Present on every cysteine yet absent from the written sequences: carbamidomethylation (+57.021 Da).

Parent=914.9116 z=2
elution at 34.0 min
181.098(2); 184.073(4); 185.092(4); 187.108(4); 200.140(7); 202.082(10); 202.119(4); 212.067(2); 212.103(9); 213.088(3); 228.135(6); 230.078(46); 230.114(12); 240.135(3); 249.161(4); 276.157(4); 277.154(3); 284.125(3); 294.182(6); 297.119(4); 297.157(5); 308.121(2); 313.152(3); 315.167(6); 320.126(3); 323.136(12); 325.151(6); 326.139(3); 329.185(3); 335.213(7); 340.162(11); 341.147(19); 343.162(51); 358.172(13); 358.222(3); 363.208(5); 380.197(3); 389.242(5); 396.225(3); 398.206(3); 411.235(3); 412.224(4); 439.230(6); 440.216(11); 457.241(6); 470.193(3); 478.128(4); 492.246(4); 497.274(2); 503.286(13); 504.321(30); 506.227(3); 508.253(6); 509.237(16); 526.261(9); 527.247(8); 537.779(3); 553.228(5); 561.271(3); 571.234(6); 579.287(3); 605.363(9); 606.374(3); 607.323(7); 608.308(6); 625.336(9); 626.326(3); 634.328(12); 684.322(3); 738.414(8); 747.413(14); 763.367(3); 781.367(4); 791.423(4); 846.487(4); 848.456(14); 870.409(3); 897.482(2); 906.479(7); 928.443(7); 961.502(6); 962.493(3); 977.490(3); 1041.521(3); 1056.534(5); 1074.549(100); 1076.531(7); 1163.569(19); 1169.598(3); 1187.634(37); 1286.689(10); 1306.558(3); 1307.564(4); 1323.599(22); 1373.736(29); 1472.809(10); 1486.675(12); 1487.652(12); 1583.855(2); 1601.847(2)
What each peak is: 276.157 [y2 +EK]; 389.242 [y3 +L]; 503.286 [y4 +N]; 634.328 [y5 +M]; 747.413 [y6 +L]; 846.487 [y7 +V]; 961.502 [y8 +D]; 1076.531 [y9 +D]; 1163.569 [y10 +S]; 1323.599 [y11 +C]; 1486.675 [y12 +Y]; 230.078 [b2 +ND]; 343.162 [b3 +L]; 506.227 [b4 +Y]; 1306.558 [y11-NH3]; 212.067 [b2-H2O]; 325.151 [b3-H2O]; 326.139 [b3-NH3]; 202.082 [a2]; 315.167 [a3]; 478.128 [internal CSDD]; 1307.564 [y11-NH3 M+1]
Peptide matches:
#1 NDLYCSDDVLMNLEK [firm]
Formula: C76H121N19O29S2; Precursor error: +3.7 ppm; Matched intensity: 30%; Backbone bonds with an ion: 12 of 14; Residues whose order the peaks leave open: N1-D2, E14-K15

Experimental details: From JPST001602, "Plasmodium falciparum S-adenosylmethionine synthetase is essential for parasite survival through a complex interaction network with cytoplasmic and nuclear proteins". Recorded for this sample: organism: Plasmodium falciparum; strain: NF54; extract: streptavidin pull-down of biotinylated proteins; method: nanoLC-MS/MS Orbitrap Exploris 480 DDA positive mode. The protein sample was treated with trypsin for digestion. Fragmented by HCD.